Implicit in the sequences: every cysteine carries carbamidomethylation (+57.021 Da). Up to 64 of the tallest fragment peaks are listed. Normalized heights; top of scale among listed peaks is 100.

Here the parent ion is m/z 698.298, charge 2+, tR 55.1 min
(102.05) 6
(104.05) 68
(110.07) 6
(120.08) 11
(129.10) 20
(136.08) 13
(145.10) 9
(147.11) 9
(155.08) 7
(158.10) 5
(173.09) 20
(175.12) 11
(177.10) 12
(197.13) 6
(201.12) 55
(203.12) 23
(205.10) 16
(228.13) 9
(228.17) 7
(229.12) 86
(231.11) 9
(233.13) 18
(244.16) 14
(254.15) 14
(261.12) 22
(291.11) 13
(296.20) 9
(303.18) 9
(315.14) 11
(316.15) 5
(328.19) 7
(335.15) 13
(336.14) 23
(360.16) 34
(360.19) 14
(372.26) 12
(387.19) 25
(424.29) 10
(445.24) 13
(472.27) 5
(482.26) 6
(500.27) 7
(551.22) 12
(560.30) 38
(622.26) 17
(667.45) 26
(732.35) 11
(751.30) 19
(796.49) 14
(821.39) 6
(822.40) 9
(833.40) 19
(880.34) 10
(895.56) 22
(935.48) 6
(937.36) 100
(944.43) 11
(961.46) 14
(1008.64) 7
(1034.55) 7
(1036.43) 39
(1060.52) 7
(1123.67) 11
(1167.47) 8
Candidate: DLMVGEEASECR (prob. 0.99)
Intensity explained: 46% | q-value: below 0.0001 | Source protein: Zgc:101810 (zgc:101810, A0A671VKG1) | Residues: 54-65 | Protein's organism: Sparus aurata
Ions assigned: y8 (937.36), b2 (229.12), imm. M (104.05), a2 (201.12), y9 (1036.43), b3 (360.16), int MV-CO (203.12), y6 (751.30), y5 (622.26), y2 (335.15), y4 (551.22), y1 (175.12), y7 (880.34), int MV (231.11), y10 (1167.47), imm. E (102.05)
Likely co-fragmented peptide: GFMVQTGDPTGTGK, 2+, precursor 698.33. Ions: y1 (147.11), b2 (205.10), b3 (336.14), y6 (560.30), y8 (732.35), y9 (833.40), y10 (961.46), y11 (1060.52)

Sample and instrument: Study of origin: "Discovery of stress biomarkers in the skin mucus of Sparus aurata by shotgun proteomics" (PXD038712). The biological source of the sample is Sparus aurata. Sample conditions: material: skin mucus; treatment: hypoxia. Protease: trypsin. Source instrument: Q Exactive.